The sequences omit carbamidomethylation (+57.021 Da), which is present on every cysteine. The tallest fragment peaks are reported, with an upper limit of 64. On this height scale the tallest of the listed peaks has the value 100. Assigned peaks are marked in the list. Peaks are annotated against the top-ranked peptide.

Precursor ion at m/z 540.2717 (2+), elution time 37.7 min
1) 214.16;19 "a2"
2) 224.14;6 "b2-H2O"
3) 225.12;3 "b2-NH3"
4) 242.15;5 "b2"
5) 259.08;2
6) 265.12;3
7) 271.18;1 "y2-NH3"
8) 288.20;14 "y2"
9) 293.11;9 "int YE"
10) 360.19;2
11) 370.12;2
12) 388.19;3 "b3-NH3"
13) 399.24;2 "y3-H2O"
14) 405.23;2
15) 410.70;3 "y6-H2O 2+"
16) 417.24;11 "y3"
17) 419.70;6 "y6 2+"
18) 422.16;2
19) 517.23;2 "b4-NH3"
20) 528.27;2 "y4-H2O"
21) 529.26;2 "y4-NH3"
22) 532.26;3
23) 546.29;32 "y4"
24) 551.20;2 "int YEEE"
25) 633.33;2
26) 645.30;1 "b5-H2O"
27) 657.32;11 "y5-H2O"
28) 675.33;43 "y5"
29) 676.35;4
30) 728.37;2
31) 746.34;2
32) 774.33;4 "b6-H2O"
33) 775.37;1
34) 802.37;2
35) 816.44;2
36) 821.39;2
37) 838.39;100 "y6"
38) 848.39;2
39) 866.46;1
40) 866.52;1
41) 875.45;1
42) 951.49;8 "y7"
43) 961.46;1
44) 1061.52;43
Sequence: QIYEEELR
Posterior probability: 80%
Other possibilities: QLYEEEIR (confidence 20%)

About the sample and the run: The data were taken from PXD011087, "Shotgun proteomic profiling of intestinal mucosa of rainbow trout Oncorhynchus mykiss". The sample comes from Oncorhynchus mykiss. Sample conditions: material: posterior intestinal mucosa; treatment: mock exposure (sterile tryptic soya broth); time: 3 days post exposure; extract: FASP tryptic digest. Protease for the digest: trypsin. For these measurements the instrument was TripleTOF 5600.